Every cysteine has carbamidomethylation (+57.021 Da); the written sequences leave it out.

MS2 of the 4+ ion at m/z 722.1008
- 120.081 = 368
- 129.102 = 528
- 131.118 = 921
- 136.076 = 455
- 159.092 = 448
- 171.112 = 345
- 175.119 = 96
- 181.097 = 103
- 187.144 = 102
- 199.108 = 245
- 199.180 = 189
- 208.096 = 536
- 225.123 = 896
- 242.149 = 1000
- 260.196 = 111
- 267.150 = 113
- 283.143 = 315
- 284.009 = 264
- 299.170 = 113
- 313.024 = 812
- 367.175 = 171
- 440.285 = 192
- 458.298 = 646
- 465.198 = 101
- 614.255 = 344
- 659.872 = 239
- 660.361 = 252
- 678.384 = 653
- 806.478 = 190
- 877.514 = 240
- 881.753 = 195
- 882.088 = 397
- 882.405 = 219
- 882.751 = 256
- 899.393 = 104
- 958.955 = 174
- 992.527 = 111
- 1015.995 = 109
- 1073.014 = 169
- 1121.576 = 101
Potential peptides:
* LQPTWN[Deamidated]DLGDKYNSMEDAKVYVAKV	30%
* LQPTWNDLGDKYN[Deamidated]SMEDAKVYVAKV	20%
* LQPTWNDLGDKYNSMEDAKVYVAKV as its M+1 isotope	10%
Assignments (top candidate): 1073.014: y19++; 882.088: y23+++; 242.149: b2; 225.123: b2-NH3; 136.076: immonium Y; 159.092: immonium W

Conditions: Sampled organism(s): Homo sapiens. Peptide fragmentation: HCD.